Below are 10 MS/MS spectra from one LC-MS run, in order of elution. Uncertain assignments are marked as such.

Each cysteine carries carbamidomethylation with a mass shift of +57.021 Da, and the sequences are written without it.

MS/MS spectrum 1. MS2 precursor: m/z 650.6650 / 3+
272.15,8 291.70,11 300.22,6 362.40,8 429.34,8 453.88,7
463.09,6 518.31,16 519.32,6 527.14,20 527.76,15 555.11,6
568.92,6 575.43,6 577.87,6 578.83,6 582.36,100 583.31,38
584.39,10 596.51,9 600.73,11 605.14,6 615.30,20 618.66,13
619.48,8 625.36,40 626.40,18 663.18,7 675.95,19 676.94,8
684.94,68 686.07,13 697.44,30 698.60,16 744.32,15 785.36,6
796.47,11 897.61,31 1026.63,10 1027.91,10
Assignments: [(582.36, "y_5+"), (684.94, "b_11++"), (625.36, "b_5+"), (583.31, "y_5+ 13C"), (897.61, "y_8+"), (697.44, "y_6+"), (675.95, "b_11-H2O++"), (626.40, "b_5+ 13C"), (518.31, "b_8-H2O++"), (698.60, "y_6+ 13C"), (291.70, "y_5++"), (796.47, "y_7+"), (1026.63, "y_9+"), (272.15, "y_2+"), (577.87, "b_9++"), (568.92, "b_9-H2O++")]
Ranked matches:
1) KRNPEPW(+15.99)ETVDPNVPR (outside chance, 30%)
2) KRNPEP(+15.99)WETVDPNVPR (outside chance, 10%)

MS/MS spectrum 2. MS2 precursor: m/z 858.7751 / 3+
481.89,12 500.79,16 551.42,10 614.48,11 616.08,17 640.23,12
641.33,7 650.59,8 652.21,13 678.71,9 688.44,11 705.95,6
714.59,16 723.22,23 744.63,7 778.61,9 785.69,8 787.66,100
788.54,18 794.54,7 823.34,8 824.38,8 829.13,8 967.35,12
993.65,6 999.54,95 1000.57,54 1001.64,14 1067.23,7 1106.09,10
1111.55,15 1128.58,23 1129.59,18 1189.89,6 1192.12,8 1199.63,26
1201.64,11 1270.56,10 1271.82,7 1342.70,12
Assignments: [(787.66, "b_16++"), (999.54, "y_8+"), (1000.57, "y_8+ 13C"), (1199.63, "y_10+"), (723.22, "b_15++"), (1128.58, "y_9+"), (1129.59, "y_9+ 13C"), (1111.55, "y_9-NH3+"), (652.21, "b_13++"), (640.23, "y_5+"), (967.35, "b_19++"), (1270.56, "y_11+"), (1106.09, "y_21-H2O++"), (778.61, "b_16-H2O++"), (678.71, "b_14-H2O++"), (794.54, "b_7+")]
Ranked matches:
1) KQSPPKKPTPAAAAAEPFDNSTYR at M+2 (uncertain, 45%)
2) KQSPPKKPTPAAAAAEPFDN(+0.98)STYR at M+1 (outside chance, 35%)
3) KQ(+0.98)SPPKKPTPAAAAAEPFDNSTYR at M+1 (outside chance, 10%)

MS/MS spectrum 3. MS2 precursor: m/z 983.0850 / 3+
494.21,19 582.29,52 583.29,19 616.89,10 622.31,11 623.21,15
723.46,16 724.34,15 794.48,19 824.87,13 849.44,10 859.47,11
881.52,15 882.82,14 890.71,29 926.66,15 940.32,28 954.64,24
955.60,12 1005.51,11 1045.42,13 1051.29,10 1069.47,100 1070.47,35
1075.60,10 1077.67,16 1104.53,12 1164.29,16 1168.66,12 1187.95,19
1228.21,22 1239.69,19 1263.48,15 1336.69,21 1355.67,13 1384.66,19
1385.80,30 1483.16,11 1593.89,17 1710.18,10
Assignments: [(1069.47, "y_9+"), (1070.47, "y_9+ 13C"), (890.71, "b_16++"), (940.32, "b_17++"), (954.64, "y_8+"), (1336.69, "b_24++ or y_12-H2O+"), (494.21, "y_4+"), (1239.69, "y_11+"), (794.48, "y_7+"), (1593.89, "b_14+"), (1077.67, "b_19++"), (723.46, "y_6+"), (881.52, "b_16-H2O++"), (1263.48, "b_23++"), (926.66, "y_24+++"), (955.60, "y_8+ 13C"), (1168.66, "y_10+"), (622.31, "y_5+")]
Ranked matches:
1) AVIKNADM(+31.99)SEDMQQDAVDCATQAM(+15.99)EK (outside chance, 20%)
2) AVIKNADMSEDM(+31.99)QQDAVDCATQAM(+15.99)EK (outside chance, 20%)

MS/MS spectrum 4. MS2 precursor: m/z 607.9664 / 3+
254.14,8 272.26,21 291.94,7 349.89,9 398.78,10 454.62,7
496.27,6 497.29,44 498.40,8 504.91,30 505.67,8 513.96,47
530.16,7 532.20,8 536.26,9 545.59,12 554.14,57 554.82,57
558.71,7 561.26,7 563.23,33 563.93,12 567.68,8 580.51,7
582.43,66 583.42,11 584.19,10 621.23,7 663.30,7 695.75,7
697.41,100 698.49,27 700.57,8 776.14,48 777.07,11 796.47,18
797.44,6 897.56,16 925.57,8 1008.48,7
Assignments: [(697.41, "y_6+"), (582.43, "y_5+"), (776.14, "b_13++"), (513.96, "y_9++ or b_8++"), (497.29, "b_4+"), (563.23, "b_9++"), (504.91, "b_8-H2O++ or y_9-H2O++"), (698.49, "y_6+ 13C"), (272.26, "y_2+"), (796.47, "b_6+ or y_7+"), (897.56, "y_8+"), (583.42, "y_5+ 13C"), (398.78, "y_7++ or b_6++"), (498.40, "b_4+ 13C"), (925.57, "b_7+"), (291.94, "y_5++"), (663.30, "y_11++")]
Ranked matches:
1) RNPEPW(+15.99)ETVDPNVPR (uncertain, 50%)
2) RNPEP(+15.99)WETVDPNVPR (outside chance, 15%)

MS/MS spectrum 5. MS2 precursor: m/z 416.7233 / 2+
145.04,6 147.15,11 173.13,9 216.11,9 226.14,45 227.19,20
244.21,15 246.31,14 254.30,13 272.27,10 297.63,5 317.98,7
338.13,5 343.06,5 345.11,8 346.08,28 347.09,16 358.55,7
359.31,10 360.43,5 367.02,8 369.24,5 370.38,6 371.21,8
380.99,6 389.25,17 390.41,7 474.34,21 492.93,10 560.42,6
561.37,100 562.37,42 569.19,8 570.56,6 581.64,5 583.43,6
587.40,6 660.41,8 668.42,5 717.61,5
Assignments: [(561.37, "y_5+"), (562.37, "y_5+ 13C"), (474.34, "y_4+"), (244.21, "a_3+"), (246.31, "y_2+"), (254.30, "b_3-H2O+"), (147.15, "y_1+"), (272.27, "b_3+"), (173.13, "b_2+"), (660.41, "y_6+"), (145.04, "a_2+"), (587.40, "b_6+"), (717.61, "y_7+"), (668.42, "b_7-H2O+")]
Ranked matches:
1) N(+0.98)GVSDIVK (secure, 98%)

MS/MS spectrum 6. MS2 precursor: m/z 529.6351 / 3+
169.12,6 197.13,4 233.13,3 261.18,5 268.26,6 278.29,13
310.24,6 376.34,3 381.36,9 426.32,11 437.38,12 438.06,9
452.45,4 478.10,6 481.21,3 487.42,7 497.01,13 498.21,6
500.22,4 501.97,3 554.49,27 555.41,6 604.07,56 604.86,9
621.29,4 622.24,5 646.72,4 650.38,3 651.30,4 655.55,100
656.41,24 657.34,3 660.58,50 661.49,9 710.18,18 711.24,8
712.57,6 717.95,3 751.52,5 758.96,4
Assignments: [(604.07, "y_11++"), (660.58, "y_12++"), (554.49, "y_10++"), (710.18, "y_13++"), (497.01, "y_9++"), (381.36, "b_4+"), (487.42, "y_4+"), (169.12, "b_2+"), (268.26, "b_3+"), (751.52, "y_6+"), (650.38, "y_5+"), (376.34, "y_6++")]
Ranked matches:
1) APVLVN(+0.98)AAVTYSKPR (probable, 85%)

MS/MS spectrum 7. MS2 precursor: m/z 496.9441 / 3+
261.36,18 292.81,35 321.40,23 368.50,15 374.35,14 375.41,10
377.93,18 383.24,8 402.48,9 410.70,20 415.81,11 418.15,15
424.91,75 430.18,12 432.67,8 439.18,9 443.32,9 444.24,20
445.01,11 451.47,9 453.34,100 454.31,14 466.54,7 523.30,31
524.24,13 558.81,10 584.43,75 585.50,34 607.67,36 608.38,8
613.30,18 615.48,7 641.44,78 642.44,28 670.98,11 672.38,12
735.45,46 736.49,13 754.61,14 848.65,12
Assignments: [(453.34, "b_10++"), (641.44, "y_6+"), (584.43, "y_5+"), (424.91, "b_9++"), (735.45, "b_8+"), (292.81, "y_5++"), (585.50, "y_5+ 13C"), (523.30, "b_6+"), (642.44, "y_6+ 13C"), (321.40, "y_6++"), (377.93, "y_7++"), (261.36, "y_2+"), (368.50, "b_8++"), (374.35, "y_3+"), (754.61, "y_7+"), (524.24, "b_6+ 13C"), (736.49, "b_8+ 13C"), (848.65, "b_9+"), (415.81, "b_9-H2O++")]
Ranked matches:
1) TGHGVAPDIGPIINK (probable, 90%)

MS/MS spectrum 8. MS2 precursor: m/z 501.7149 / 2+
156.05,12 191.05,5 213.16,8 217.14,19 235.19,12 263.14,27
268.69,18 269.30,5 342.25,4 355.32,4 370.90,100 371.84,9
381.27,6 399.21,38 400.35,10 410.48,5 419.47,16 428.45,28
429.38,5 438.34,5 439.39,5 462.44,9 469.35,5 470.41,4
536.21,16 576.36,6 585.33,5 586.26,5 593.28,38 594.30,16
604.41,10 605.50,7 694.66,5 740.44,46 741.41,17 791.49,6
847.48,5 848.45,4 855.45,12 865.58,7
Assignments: [(370.90, "y_6++"), (740.44, "y_6+"), (593.28, "y_5+"), (399.21, "y_3+"), (428.45, "y_7++"), (263.14, "b_2+"), (268.69, "y_4++"), (741.41, "y_6+ 13C"), (419.47, "y_7-H2O++"), (536.21, "y_4+"), (594.30, "y_5+ 13C"), (855.45, "y_7+"), (235.19, "a_2+"), (156.05, "y_1+"), (604.41, "b_5+"), (400.35, "y_3+ 13C"), (213.16, "y_2+"), (381.27, "y_3-H2O+"), (847.48, "b_7+"), (586.26, "b_5-H2O+")]
Ranked matches:
1) FDFGHWGH (secure, 99%)

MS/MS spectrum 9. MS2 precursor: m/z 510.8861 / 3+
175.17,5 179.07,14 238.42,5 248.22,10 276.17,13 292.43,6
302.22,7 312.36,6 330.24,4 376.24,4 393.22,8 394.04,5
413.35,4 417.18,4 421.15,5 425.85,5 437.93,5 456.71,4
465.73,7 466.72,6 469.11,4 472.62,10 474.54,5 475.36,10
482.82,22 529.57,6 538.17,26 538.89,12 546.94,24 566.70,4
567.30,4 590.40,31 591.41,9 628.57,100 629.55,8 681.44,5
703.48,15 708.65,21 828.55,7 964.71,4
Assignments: [(628.57, "y_9++"), (590.40, "y_4+"), (546.94, "y_8++"), (482.82, "y_7++"), (708.65, "y_10++"), (703.48, "y_5+"), (276.17, "b_2+"), (475.36, "y_3+"), (248.22, "a_2+"), (472.62, "y_10+++"), (591.41, "y_4+ 13C"), (828.55, "b_6+"), (312.36, "y_2+"), (175.17, "y_1+"), (238.42, "y_3++"), (425.85, "y_6++"), (681.44, "b_5+"), (421.15, "b_3-H2O+"), (964.71, "y_7+"), (567.30, "b_4+")]
Ranked matches:
1) N(+0.98)CYQNFLDYHR (probable, 90%)
2) NCYQ(+0.98)NFLDYHR (outside chance, 5%)

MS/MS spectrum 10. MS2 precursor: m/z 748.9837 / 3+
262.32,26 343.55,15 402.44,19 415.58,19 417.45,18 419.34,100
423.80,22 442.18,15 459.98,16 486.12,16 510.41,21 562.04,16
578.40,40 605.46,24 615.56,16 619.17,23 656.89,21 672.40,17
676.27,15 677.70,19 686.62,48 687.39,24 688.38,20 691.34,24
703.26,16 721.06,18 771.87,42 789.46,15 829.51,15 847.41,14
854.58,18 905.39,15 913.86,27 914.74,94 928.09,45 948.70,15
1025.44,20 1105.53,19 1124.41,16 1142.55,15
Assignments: [(419.34, "y_3+"), (686.62, "y_6+"), (913.86, "b_16++"), (605.46, "b_10-H2O++"), (691.34, "b_12-H2O++"), (423.80, "y_7++"), (1025.44, "b_8+"), (1105.53, "y_10+"), (562.04, "b_9-H2O++")]
Ranked matches:
1) DCVFCELTDSATCPGIPM(+15.99)R (outside chance, 35%)

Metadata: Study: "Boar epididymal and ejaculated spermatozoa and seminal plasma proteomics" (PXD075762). Species of origin: Sus scrofa domesticus. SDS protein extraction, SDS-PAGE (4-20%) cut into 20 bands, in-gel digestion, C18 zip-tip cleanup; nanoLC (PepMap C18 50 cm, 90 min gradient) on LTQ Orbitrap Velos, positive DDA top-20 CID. Recorded for this sample: strain: Pietrain; material: ejaculated spermatozoa; health: mature fertile; fraction: gel band 19; extract: SDS extraction, SDS-PAGE in-gel tryptic digest. Digestion protease: trypsin. Setup: LTQ Orbitrap Velos, CID. Low-resolution MS/MS; allow 0.5 m/z on fragment masses.